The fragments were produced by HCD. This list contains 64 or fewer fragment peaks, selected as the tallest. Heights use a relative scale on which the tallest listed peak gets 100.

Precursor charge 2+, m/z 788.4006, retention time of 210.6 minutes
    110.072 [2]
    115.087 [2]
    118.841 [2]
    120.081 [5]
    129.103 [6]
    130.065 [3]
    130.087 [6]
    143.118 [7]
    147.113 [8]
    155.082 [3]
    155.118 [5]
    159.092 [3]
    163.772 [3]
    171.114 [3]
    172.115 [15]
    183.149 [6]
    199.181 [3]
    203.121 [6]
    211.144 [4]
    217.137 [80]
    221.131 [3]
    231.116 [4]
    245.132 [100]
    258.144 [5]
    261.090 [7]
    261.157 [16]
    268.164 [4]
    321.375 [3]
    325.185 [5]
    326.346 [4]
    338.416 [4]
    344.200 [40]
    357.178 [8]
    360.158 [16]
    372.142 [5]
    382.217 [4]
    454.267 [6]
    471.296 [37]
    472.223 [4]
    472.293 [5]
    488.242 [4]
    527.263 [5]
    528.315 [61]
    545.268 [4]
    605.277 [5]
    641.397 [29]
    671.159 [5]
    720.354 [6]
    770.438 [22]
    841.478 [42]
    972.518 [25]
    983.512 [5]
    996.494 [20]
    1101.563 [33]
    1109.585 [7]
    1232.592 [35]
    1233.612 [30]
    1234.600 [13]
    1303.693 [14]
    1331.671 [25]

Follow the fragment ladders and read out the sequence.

Precursor at m/z 788.4006 and 2+, hence neutral mass 1574.787 Da.

y series read C-terminus first; origin at water plus a proton (19.018):
y1 147.113: +128.095 = K
y2 261.157: +114.044 = N
y4 471.296: +210.139 = possibly L/I + P
y5 528.315: +57.019 = G
y6 641.397: +113.082 = L/I
y7 770.438: +129.041 = E
y8 841.478: +71.040 = A
y9 972.518: +131.040 = M
y10 1101.563: +129.045 = E
y11 1232.592: +131.029 = M
y12 1331.671: +99.079 = V
MH+ - last y ion: 244.12 = possibly F + P, or L/I + M

The b series goes from the N-terminus, and its starting value is a proton (1.007):
b2 245.132: +244.125 = possibly F + P, or L/I + M
b3 344.200: +99.068 = V

From these steps alone: <244.125>VMEMAELG<210.139>NK. Read L as L or I.

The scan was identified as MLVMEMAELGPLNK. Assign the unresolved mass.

244.125 = ML (calculated 244.125)
210.139 = PL (calculated 210.137)
The whole peptide comes to 1574.787 Da, against 1574.787 measured.

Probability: 0.99
Annotated peaks: y1-H2O at 129.10, y1-NH3 at 130.09, int(LG-CO) at 143.12, y1 at 147.11, int(GP) at 155.08, int(LG) at 171.11, int(PL-CO) at 183.15, int(VM-CO) at 203.12, int(PL) at 211.14, a2 at 217.14, int(VM) at 231.12, b2 at 245.13, int(ME) at 261.09, y2 at 261.16, int(LGP) at 268.16, int(PLN) at 325.19, b3 at 344.20, int(VME) at 360.16, y4-NH3 at 454.27, y4 at 471.30, y5 at 528.32, y6 at 641.40, y7 at 770.44, y8 at 841.48, y9 at 972.52, y10 at 1101.56, y11 at 1232.59, y12 at 1331.67